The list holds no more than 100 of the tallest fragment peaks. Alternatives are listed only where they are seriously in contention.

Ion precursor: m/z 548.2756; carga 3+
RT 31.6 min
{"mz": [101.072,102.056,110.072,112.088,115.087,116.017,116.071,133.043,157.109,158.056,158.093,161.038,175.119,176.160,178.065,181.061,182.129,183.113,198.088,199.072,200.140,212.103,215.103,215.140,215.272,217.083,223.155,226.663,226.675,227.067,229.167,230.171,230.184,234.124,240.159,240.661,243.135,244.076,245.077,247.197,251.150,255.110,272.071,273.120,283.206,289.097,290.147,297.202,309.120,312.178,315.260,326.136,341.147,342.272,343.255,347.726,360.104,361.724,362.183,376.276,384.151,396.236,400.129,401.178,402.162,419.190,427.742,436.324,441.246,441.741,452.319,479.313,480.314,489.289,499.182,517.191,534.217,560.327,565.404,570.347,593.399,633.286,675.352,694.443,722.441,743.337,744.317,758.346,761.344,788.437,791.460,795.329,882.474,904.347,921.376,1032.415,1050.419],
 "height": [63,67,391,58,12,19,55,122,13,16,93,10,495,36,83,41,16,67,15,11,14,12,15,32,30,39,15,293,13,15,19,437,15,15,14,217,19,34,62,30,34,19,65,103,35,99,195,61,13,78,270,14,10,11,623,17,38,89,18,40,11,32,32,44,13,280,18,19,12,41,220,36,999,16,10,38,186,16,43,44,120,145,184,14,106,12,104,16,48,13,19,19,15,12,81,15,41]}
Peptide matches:
1) [TMT6plex]-IHLEC[Carbamidomethyl]QVDEDR (confidence 0.99)
Mods: a TMT 6/10/11-plex tag on the N-terminus and carbamidomethylation on C5
Molecular formula: C65[13C]4H112N19[15N]O24S
Theoretical neutral mass: 1641.7984 Da
Bonds covered: 10 of 10
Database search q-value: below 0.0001
Protein match: Titin (Ttn, A2ASS6)
Position in protein: 4549-4559
Neutral mass: 1641.805 Da
Residues whose order the peaks leave open: none
Ions assigned: imm Q (101.072) | imm E (102.056) | imm H (110.072) | imm R-NH3 (112.088) | imm C(cam) (133.043) | y1-H2O (157.109) | y1-NH3 (158.093) | y1 (175.119) | int(VD) (215.103) | int(LE-CO) (215.140) | int(DE-CO) (217.083) | int(HL-CO) (223.155) | int(DE-H2O) (227.067) | cleaved tag (230.171) | b2++ (240.661) | int(LE) (243.135) | int(DE) (245.077) | int(HL) (251.150) | y2-NH3 (273.120) | int(C[Carbamidomethyl]Q) (289.097) | y2 (290.147) | b3++ (297.202) | a1 (315.260) | b1 (343.255) | int(DED) (360.104) | b4++ (361.724) | y3-H2O (401.178) | y3-NH3 (402.162) | y3 (419.190) | b5++ (441.741) | a2 (452.319) | b2 (480.314) | y4-NH3 (517.191) | y4 (534.217) | a3 (565.404) | b3 (593.399) | y5 (633.286) | a4 (694.443) | b4 (722.441) | y6-H2O (743.337) | y6-NH3 (744.317) | y6 (761.344) | b5 (882.474) | y7-NH3 (904.347) | y7 (921.376) | y8-H2O (1032.415) | y8 (1050.419)

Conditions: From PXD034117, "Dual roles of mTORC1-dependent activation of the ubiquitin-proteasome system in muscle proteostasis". The analysed material came from Mus musculus. The sample: material: skeletal muscle. The proteins were cleaved with trypsin. The data come from Q Exactive HF.